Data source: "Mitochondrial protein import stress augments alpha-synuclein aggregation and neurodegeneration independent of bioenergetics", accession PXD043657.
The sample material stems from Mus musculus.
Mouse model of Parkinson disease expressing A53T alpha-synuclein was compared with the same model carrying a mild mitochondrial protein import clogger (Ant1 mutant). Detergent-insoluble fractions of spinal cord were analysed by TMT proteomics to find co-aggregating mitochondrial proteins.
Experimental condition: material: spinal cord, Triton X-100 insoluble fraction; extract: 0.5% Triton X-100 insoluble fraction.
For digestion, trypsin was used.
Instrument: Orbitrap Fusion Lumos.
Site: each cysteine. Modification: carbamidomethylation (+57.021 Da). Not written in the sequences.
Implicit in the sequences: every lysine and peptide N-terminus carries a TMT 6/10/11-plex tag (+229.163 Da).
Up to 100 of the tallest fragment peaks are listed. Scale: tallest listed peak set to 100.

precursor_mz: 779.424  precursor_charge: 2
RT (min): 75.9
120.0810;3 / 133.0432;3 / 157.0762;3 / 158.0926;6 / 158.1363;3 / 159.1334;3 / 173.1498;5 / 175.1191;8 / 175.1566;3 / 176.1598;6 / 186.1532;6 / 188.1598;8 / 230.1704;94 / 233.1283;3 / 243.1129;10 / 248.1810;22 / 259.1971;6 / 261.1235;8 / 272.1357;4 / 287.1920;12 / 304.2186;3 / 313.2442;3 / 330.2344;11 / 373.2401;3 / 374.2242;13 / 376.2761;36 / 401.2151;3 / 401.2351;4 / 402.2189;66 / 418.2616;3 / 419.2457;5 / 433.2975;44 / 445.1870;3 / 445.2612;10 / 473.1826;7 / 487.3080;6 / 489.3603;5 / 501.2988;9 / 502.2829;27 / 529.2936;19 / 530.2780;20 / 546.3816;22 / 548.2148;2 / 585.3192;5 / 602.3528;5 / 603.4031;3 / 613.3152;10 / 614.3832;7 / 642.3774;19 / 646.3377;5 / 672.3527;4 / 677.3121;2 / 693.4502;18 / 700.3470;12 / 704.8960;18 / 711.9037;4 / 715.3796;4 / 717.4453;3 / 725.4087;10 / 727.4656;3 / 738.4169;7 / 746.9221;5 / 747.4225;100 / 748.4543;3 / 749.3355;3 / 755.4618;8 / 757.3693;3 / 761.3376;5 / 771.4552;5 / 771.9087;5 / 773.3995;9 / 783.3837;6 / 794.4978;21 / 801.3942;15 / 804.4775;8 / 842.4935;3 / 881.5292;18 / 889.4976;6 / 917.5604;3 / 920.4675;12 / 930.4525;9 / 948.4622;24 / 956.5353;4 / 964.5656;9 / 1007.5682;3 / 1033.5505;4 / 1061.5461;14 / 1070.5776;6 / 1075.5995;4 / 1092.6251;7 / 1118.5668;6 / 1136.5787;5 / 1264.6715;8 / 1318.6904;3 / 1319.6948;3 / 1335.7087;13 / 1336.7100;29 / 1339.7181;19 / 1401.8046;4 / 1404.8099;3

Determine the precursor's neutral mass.
1556.833 Da, obtained as 2 × (m/z − 1.00728).

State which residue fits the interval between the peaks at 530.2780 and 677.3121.
The spacing comes out at 147.0341. That corresponds to methionine (M) with oxidation, residue mass 147.0354.

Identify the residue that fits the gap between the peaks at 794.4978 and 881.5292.
A difference of 87.0314 is observed; it matches serine (S), residue mass 87.0320.

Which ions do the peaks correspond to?
747.4225: parent-CH4SO++, 230.1704: intact tag, 402.2189: b(2)+, 433.2975: y(2)+, 376.2761: y(1)+, 502.2829: a(3)+, 948.4622: b(7)-CH4SO+, 546.3816: y(3)+, 794.4978: y(5)+, 530.2780: b(3)+, 693.4502: y(4)+, 881.5292: y(6)+, 801.3942: b(6)-CH4SO+, 1061.5461: b(8)-CH4SO+, 374.2242: a(2)+, 287.1920: b(1)+, 700.3470: b(5)-CH4SO+, 613.3152: b(4)-CH4SO+, 964.5656: y(7)-CH4SO+, 1092.6251: y(8)-CH4SO+, 1118.5668: b(9)-CH4SO+, 259.1971: a(1)+, 120.0810: Imm-F, 677.3121: b(4)+

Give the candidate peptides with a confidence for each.
GDQM[+15.9949]STFLGK, confident, 99%
Likely also present: GNQLISNNIK/2 at m/z 779.97, with 401.2351: b(2)+, 489.3603: y(2)+, 529.2936: b(3)+, 603.4031: y(3)+, 642.3774: b(4)+, 717.4453: y(4)+, 755.4618: b(5)+, 804.4775: y(5)+, 842.4935: b(6)+, 917.5604: y(6)+, 956.5353: b(7)+, 1070.5776: b(8)+